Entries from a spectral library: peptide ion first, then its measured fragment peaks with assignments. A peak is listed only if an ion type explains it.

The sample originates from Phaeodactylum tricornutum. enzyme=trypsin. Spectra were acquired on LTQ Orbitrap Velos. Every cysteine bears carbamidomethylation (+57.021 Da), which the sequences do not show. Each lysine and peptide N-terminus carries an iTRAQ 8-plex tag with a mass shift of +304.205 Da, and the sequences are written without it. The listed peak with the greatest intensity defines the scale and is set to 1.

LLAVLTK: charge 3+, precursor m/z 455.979
(143.1170, 0.03) internal-AV-28
(171.1120, 0.01) internal-AV
(185.1280, 0.01) internal-LA
(185.1650, 0.04) internal-VL-28
(187.1440, 0.03) internal-LT-28
(213.1590, 0.02) internal-VL
(215.1390, 0.04) internal-LT
(267.6790, 0.01) y2-18^2
(276.6850, 0.07) y2^2
(305.2100, 0.10) cleaved tag
(324.2220, 0.06) y3-18^2
(333.2270, 0.01) y3^2
(373.7560, 0.03) y4-18^2
(390.2990, 0.04) a1
(418.2940, 0.41) b1
(451.3150, 0.38) y1
(503.3820, 0.04) a2
(531.3780, 0.53) b2
(534.3550, 0.03) y2-18
(552.3630, 0.65) y2
(574.4190, 0.05) a3
(602.4150, 1.00) b3
(647.4360, 0.08) y3-18
(665.4460, 0.24) y3
(673.4850, 0.04) a4
(701.4830, 0.42) b4
(746.5060, 0.02) y4-18
(764.5120, 0.03) y4
(814.5690, 0.03) b5
(817.5340, 0.01) y5-18
Confidence: 0.99